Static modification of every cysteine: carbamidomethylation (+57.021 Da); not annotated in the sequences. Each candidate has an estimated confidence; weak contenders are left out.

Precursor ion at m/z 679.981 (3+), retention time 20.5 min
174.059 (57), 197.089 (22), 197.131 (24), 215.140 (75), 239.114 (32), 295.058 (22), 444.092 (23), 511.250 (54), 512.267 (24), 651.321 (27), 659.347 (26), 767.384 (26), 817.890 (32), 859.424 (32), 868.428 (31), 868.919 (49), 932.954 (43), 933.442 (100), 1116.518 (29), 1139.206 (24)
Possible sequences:
* (+42.01)-METTDTKREEQEIEEK (fairly confident, 90%)
Modified residues: acetylation on the N-terminus | Matched intensity: 37% | Cleavages seen: 5 of 15 | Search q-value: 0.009
Fragment ions: 174.059 b1, 659.347 y10(2+), 767.384 y12(2+), 817.890 y13(2+), 859.424 y14-18(2+), 868.428 y14(2+), 932.954 y15(2+), 1116.518 b9-18

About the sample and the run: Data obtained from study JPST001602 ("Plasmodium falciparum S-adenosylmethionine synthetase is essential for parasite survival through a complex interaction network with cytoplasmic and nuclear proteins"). Sample conditions: organism: Plasmodium falciparum; strain: NF54; extract: streptavidin pull-down of biotinylated proteins; method: nanoLC-MS/MS Orbitrap Exploris 480 DDA positive mode. The protease used was trypsin. Fragmentation = HCD.